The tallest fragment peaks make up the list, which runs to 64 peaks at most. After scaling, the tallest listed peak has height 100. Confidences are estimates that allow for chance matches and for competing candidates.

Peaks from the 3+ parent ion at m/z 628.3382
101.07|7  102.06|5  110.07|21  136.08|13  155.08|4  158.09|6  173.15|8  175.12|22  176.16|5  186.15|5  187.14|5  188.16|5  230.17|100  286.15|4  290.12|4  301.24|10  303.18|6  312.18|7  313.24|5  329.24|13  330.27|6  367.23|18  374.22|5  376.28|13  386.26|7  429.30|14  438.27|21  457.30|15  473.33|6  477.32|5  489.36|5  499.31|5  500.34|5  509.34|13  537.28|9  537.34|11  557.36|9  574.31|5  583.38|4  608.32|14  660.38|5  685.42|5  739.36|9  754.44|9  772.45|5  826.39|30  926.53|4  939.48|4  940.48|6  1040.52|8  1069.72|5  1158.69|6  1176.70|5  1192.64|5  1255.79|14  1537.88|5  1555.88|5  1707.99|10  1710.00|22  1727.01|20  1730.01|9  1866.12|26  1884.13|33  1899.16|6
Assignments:
ion	m/z
intact tag	230.17
y8	826.39
y1	175.12
b2	429.30
y6	608.32
immonium Y	136.08
y7	739.36
b7-H2O	754.44
y5	537.28
b4	557.36
y10	1040.52
y3	303.18
y1-NH3	158.09
b3	500.34
y4	374.22
b7	772.45
b6	685.42
y3-NH3	286.15
y9	939.48
b9-H2O	926.53
internal SMA	290.12
Sequence: AK(tmt)AGAGSATLSMAYAGAR
Conf.: almost certain
Mods: a TMT 6/10/11-plex tag on K2
Molecular formula: C77[13C]4H136N23[15N]O25S
Precursor mass error: -0.3 ppm
Matched intensity: 41%
Bond coverage: 14 of 17
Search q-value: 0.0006
Protein: Malate dehydrogenase, mitochondrial (MDH2, P40926)
Protein positions: 240-257
Taxon: Homo sapiens

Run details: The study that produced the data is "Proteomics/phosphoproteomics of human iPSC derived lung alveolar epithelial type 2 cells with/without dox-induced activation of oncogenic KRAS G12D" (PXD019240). The sample comes from Homo sapiens. Recorded for this sample: strain: iPSC line with NKX2-1 GFP and SFTPC tdTomato reporters; material: iPSC-derived alveolar epithelial type 2 cells; genotype: doxycycline-inducible KRAS G12D in AAVS1; extract: whole proteome; tmt mix: doxycycline vs vehicle. The protease used was trypsin. Mass spectrometer: Q Exactive HF-X. The peak lists were processed by MaxQuant, which moves fragments of known charge to their 1+ m/z.